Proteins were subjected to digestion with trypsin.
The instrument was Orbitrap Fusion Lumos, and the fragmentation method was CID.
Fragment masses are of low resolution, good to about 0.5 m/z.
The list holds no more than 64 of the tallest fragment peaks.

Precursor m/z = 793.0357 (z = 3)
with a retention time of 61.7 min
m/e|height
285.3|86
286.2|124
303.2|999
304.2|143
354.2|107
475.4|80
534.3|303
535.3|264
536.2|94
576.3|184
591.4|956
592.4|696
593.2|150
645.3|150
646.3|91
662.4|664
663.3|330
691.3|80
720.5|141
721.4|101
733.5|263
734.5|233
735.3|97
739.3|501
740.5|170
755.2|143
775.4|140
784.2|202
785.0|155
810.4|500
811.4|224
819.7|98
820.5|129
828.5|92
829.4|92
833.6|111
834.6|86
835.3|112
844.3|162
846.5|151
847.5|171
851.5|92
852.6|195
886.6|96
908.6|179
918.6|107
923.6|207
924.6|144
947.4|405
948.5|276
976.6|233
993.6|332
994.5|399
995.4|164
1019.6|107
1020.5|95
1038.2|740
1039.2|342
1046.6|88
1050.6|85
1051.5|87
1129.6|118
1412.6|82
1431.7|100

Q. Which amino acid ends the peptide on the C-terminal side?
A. R, arginine.

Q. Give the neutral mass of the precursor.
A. Applying (m/z − 1.00728) × 3 yields 2376.085 Da.

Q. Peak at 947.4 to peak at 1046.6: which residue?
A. The peaks are 99.2 apart, matching valine (V) with residue mass 99.1.

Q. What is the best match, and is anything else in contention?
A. DEFGIEHGIMTTVHAYTGDQR
Reliability: 99%

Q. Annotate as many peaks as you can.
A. 286.2 is y2-17, 303.2 is y2, 576.3 is y5, 691.3 is b6, 739.3 is y6, 740.5 is y6 M+1, 775.4 is y14^2 or b14-18^2, 784.2 is b14^2, 810.4 is y7, 811.4 is y7 M+1, 828.5 is b7, 844.3 is y15^2, 908.6 is y16^2, 947.4 is y8, 948.5 is y8 M+1, 993.6 is y18^2, 1038.2 is b19^2, 1046.6 is y9, 1129.6 is b10 or y10-18, 1412.6 is b13-18

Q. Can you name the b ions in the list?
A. b6, b7, b14 and b19.

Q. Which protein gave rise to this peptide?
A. Glyceraldehyde-3-phosphate dehydrogenase (H641_06730, U1EWK7), residues 167 to 187.

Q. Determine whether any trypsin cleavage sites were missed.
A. There are none.